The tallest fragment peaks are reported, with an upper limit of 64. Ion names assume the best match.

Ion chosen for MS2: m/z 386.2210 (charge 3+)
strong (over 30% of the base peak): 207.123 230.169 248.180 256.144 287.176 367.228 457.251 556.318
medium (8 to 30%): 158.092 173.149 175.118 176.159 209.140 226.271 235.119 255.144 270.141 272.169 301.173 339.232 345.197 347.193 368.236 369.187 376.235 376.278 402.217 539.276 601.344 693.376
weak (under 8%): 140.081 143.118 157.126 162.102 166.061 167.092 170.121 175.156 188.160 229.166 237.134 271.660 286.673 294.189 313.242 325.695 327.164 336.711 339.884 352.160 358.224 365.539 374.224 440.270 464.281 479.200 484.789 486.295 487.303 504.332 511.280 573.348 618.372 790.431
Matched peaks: whole tag = 230.17; b1 = 367.23; y4 = 457.25; y5 = 556.32; y2-NH3 = 255.14; b3²⁺ = 301.17; a1 = 339.23; y1 = 175.12; y3-NH3 = 369.19; b3 = 601.34; y2 = 272.17; y6²⁺ = 347.19; y6 = 693.38; y1-NH3 = 158.09; b2 = 464.28; y7 = 790.43; a3 = 573.35
Putative peptide: (+229.16)-HPHVANPR (99%)
PTMs: a TMT 6/10/11-plex tag on the N-terminus; Molecular formula: C48[13C]4H82N17[15N]O12; Error: -4.5 ppm; Matched intensity: 47%; Bonds covered: 6 of 7; Source protein: PCI domain-containing protein 2 (PCID2, Q5JVF3); Protein positions: 33-40; Taxon: Homo sapiens; Measured neutral mass: 1155.641 Da; Residues whose order the peaks leave open: A5-N6

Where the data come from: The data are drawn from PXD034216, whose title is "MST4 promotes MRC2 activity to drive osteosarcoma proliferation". Taxonomy: Homo sapiens. Conditions of this sample: strain: SaOS-2; material: osteosarcoma cells; tmt mix: MST4 overexpression and empty vector control, three replicates each. Protease used: trypsin. Instrument = Orbitrap Fusion; fragmentation = HCD.